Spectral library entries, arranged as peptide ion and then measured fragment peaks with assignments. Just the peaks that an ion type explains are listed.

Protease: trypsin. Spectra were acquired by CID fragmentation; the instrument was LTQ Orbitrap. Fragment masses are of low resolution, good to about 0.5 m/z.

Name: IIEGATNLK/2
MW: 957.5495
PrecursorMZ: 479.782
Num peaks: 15
199.10 16 a2+
227.09 21 b2+
374.29 3 y3+
423.37 3 y8++
458.18 3 y4-NH3+
471.00 18 precursor-H2O++
546.33 3 y5+
547.38 1 y5+ isotope
603.41 20 y6+
604.37 3 y6+ isotope
714.43 4 y7-H2O+
715.44 1 y7-H2O+ isotope
732.38 100 y7+
733.38 14 y7+ isotope
845.51 2 y8+
Probability: 0.99

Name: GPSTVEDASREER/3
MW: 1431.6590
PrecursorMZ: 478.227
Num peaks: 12
155.06 10 b2+
304.18 8 y2+
325.12 4 b4-H2O+
374.31 14 y6++
431.74 7 y7++
433.24 4 y3+
442.29 4 b5+
496.40 49 y8++
545.93 54 y9++
565.45 3 b11++
596.44 48 y10++
639.99 100 y11++
Probability: 0.99